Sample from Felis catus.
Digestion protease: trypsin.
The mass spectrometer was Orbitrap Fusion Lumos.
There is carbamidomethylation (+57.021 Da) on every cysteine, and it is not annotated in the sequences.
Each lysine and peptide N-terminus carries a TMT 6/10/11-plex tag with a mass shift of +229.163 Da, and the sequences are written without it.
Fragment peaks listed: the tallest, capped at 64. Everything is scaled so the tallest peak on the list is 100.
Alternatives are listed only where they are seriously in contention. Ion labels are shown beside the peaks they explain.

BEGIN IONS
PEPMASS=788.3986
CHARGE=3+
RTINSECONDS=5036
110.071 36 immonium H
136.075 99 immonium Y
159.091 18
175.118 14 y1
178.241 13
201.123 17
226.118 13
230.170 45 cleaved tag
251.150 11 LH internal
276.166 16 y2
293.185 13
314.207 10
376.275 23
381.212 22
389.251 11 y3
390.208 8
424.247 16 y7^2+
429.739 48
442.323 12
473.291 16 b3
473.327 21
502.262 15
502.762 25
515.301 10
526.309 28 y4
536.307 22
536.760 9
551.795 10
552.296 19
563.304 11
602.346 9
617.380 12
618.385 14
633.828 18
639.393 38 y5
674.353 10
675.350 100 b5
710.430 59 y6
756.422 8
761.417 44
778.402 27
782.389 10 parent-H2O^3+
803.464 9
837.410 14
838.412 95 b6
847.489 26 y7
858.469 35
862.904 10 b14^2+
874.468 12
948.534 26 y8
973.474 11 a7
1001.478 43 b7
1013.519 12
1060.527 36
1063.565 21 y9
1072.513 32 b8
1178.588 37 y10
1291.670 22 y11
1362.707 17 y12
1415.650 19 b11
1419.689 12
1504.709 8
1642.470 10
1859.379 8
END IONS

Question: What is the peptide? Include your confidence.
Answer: SGVSDYYALDDTHALHITR
ID confidence: 0.99
Not ruled out: none close
Probably co-isolated: LVCTGNGEWSGNPPQCK, 3+, precursor 788.06. Ions: 376.275 -> y1; 442.323 -> b2; 536.307 -> y2; 602.346 -> b3; 761.417 -> y4; 858.469 -> y5; 874.468 -> b6; 1060.527 -> b8; 1504.709 -> b12